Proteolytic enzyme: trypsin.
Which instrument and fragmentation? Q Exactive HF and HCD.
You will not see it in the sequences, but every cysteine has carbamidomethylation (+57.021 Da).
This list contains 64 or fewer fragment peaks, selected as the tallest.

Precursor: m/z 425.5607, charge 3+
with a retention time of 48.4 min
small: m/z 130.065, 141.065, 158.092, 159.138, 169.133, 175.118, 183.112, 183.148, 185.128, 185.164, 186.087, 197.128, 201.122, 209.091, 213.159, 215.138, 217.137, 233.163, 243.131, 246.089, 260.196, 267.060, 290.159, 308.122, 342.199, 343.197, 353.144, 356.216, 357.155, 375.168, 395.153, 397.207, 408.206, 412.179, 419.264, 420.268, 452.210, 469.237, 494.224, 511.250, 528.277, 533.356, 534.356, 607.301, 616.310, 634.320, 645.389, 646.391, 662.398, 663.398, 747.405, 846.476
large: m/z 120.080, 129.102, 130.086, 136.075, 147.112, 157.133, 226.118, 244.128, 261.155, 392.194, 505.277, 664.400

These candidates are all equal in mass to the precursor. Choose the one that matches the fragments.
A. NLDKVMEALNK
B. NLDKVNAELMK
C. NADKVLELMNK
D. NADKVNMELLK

C. Matched b and y ions by option: 2 for A, 1 for B, 9 for C and 6 for D.

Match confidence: 99%
Ions assigned: 129.102 [y1-H2O], 130.086 [y1-NH3], 147.112 [y1], 158.092 [a2], 186.087 [b2], 244.128 [y2-NH3], 261.155 [y2], 342.199 [int(VLE)], 343.197 [int(DKV)], 356.216 [int(LEL)], 375.168 [y3-NH3], 392.194 [y3], 412.179 [b4-NH3], 505.277 [y4], 511.250 [b5-NH3], 528.277 [b5], 616.310 [y5-H2O], 634.320 [y5], 747.405 [y6], 846.476 [y7]